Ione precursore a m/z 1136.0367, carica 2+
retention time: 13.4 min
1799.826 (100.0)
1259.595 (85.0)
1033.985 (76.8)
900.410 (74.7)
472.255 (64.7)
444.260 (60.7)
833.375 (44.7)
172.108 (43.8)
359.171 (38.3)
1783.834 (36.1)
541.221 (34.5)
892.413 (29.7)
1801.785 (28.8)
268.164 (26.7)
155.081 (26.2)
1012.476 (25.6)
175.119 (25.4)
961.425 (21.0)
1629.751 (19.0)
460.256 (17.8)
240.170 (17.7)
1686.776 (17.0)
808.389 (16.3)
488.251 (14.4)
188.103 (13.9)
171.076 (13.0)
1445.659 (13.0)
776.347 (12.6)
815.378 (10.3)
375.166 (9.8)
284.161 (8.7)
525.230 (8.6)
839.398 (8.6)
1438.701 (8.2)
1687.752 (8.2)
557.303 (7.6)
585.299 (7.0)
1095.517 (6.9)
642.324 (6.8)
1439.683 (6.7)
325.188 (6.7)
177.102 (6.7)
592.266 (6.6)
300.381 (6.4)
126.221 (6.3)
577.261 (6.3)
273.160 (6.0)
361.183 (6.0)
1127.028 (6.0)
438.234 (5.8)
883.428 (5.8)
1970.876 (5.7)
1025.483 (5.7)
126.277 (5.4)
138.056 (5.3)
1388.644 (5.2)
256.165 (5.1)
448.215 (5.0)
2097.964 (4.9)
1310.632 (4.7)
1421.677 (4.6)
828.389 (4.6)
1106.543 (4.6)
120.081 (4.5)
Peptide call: GFPGLP[Oxidation]GPSGEP[Oxidation]GKQGPSGSSGER 50% or GFP[Oxidation]GLPGPSGEP[Oxidation]GKQGPSGSSGER 20%
These differ only in where the modification sits.
Measured neutral mass: 2270.059 Da
What each peak is (best match):
m/z 120.081: imm F
m/z 155.081: PG internal
m/z 171.076: P[Oxidation]G internal
m/z 175.119: y1+
m/z 177.102: a2+
m/z 268.164: PGL internal
m/z 284.161: GLP[Oxidation] internal
m/z 359.171: b4+
m/z 361.183: y3+
m/z 438.234: PGLP[Oxidation]G internal
m/z 444.260: a5+
m/z 448.215: y4+
m/z 472.255: b5+
m/z 541.221: P[Oxidation]GPSGE internal
m/z 557.303: a6+
m/z 585.299: b6+
m/z 592.266: y6+
m/z 642.324: b7+
m/z 776.347: y8+
m/z 808.389: b9-H2O+
m/z 815.378: y17++
m/z 833.375: y9+
m/z 883.428: b10+
m/z 900.410: y19++
m/z 961.425: y10+
m/z 1012.476: b11+
m/z 1025.483: y22-NH3++
m/z 1033.985: y22++
m/z 1127.028: precursor-H2O++
m/z 1259.595: y13+
m/z 1310.632: b14+
m/z 1388.644: y14+
m/z 1421.677: b15-NH3+
m/z 1438.701: b15+
m/z 1439.683: b15+ isotope
m/z 1445.659: y15+
m/z 1629.751: y17+
m/z 1686.776: y18+
m/z 1687.752: y18+ isotope
m/z 1799.826: y19+

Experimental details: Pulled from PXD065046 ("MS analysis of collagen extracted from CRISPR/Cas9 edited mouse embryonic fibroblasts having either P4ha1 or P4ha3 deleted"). In terms of species, the sample is from Mus musculus. Digested with trypsin. How were the spectra acquired? On Q Exactive HF, using HCD.